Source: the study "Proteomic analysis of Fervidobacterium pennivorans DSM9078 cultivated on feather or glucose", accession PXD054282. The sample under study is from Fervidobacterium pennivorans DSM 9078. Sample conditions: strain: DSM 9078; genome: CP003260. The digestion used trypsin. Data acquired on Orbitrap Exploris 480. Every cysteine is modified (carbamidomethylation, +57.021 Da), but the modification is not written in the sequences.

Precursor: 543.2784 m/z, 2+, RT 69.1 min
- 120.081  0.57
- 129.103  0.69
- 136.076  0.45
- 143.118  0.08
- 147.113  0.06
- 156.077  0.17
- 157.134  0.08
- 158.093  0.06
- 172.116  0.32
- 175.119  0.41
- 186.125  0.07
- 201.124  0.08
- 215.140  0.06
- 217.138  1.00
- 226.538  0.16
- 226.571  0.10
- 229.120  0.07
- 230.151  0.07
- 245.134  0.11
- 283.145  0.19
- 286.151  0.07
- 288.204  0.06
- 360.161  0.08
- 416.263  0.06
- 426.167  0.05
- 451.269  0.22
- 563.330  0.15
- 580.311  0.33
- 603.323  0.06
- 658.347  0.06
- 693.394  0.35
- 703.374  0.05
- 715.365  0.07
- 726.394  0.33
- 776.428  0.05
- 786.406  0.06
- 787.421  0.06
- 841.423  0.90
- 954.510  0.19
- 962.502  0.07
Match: MIDYFLQR
Assignment confidence: secure
Chemical formula: C50H76N12O13S
Precursor mass error: +4.3 ppm
Matched intensity: 57%
Measured neutral mass: 1084.542 Da
Order not fixed by the main ion series: L6-Q7
Explained peaks:
- 120.081  0.57 immonium F
- 129.103  0.69 ?
- 136.076  0.45 immonium Y
- 143.118  0.08 ?
- 147.113  0.06 ?
- 156.077  0.17 ?
- 157.134  0.08 ?
- 158.093  0.06 y(1)-NH3
- 172.116  0.32 ?
- 175.119  0.41 y(1)
- 186.125  0.07 ?
- 201.124  0.08 internal ID-CO
- 215.140  0.06 ?
- 217.138  1.00 a(2)
- 226.538  0.16 ?
- 226.571  0.10 ?
- 229.120  0.07 internal ID
- 230.151  0.07 ?
- 245.134  0.11 b(2)
- 283.145  0.19 ?
- 286.151  0.07 y(2)-NH3
- 288.204  0.06 ?
- 360.161  0.08 b(3)
- 416.263  0.06 y(3)
- 426.167  0.05 internal DYF
- 451.269  0.22 ?
- 563.330  0.15 y(4)
- 580.311  0.33 ?
- 603.323  0.06 ?
- 658.347  0.06 ?
- 693.394  0.35 ?
- 703.374  0.05 ?
- 715.365  0.07 ?
- 726.394  0.33 y(5)
- 776.428  0.05 ?
- 786.406  0.06 ?
- 787.421  0.06 ?
- 841.423  0.90 y(6)
- 954.510  0.19 y(7)
- 962.502  0.07 ?
Likely also present: TKQEIDAM(+15.99)IEYIR (3+), giving b(2) 230.15, y(2) 288.20, y(3) 451.27, y(4) 580.31, y(5) 693.39, b(6) 715.37, b(7) 786.41